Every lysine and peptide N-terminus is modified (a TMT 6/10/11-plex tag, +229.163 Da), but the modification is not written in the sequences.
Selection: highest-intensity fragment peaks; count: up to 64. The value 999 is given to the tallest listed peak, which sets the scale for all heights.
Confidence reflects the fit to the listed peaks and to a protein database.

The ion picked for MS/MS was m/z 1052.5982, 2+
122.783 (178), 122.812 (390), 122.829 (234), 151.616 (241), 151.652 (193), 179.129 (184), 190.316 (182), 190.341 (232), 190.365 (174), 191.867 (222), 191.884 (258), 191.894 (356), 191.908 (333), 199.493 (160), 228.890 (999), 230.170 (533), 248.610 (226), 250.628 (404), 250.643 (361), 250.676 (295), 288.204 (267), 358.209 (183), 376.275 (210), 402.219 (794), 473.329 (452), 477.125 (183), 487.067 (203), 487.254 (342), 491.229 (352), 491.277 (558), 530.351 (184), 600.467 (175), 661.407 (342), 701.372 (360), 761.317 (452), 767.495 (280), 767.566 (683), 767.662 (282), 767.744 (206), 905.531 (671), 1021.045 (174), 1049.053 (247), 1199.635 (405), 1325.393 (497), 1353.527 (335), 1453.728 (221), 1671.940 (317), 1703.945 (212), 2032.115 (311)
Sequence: GDAIDLSNALPFTSPK - 90%
Modified residues: only the fixed ones | Calculated mass: 2103.1618 Da | Mass error: +9.5 ppm | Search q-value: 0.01 | Measured neutral mass: 2103.182 Da | Order taken from the database: G1-D2, A3-D5, L6-L10, P11-F12, T13-S14
Annotated peaks: [(230.170, "cleaved tag"), (376.275, "y1"), (402.219, "b2"), (473.329, "y2"), (661.407, "y4"), (701.372, "b5"), (905.531, "y6"), (1199.635, "b10")]

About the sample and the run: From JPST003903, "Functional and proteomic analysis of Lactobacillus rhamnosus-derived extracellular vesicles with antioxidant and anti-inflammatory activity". This one is from Lacticaseibacillus rhamnosus. Sample conditions: strain: BS-Pro-8 (KCTC 15876BP); material: bacterial vesicles (extracellular vesicles and cell-derived vesicles, pooled); method: TMT 6-plex, nano-LC C18, Orbitrap Exploris 480; tmt channels: extracellular vesicles and cell-derived vesicles. Enzymatic digestion was performed using trypsin. The peptide ions were fragmented by HCD.